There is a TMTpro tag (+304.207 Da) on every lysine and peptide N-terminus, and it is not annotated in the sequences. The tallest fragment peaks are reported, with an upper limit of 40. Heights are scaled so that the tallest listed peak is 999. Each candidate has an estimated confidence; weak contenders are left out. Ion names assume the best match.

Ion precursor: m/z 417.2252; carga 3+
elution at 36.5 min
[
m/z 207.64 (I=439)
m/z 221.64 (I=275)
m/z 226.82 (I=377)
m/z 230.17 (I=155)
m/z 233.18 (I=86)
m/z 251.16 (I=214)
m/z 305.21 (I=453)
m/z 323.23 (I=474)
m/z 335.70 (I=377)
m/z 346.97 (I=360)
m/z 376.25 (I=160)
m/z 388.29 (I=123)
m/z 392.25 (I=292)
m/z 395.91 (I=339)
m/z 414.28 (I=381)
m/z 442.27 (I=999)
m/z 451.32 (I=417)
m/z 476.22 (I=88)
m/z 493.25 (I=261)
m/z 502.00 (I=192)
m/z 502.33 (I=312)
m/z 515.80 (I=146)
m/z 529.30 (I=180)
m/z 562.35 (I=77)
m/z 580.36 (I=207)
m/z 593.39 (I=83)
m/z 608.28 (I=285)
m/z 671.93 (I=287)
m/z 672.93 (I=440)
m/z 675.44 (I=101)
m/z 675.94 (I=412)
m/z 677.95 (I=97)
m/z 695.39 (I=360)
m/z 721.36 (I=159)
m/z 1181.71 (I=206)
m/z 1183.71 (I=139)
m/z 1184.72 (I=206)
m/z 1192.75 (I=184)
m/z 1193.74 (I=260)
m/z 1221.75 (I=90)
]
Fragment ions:
ion	m/z
y4	493.25
y5 +D	608.28
y6 +L	721.36
b1 +S	392.25
b2 +H	529.30
y4-NH3	476.22
cleaved tag	305.21
Match: SHLDNGFR (fairly confident, 90%)
Elemental formula: C48[13C]7H85N15[15N]2O16 | Error: +0.2 ppm | Intensity explained: 16% | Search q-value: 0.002 | Precursor neutral mass: 1248.654 Da | Order not shown by the fragments: N5-R8

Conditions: The digesting enzyme was trypsin. What were the spectra measured on? Orbitrap Fusion Lumos.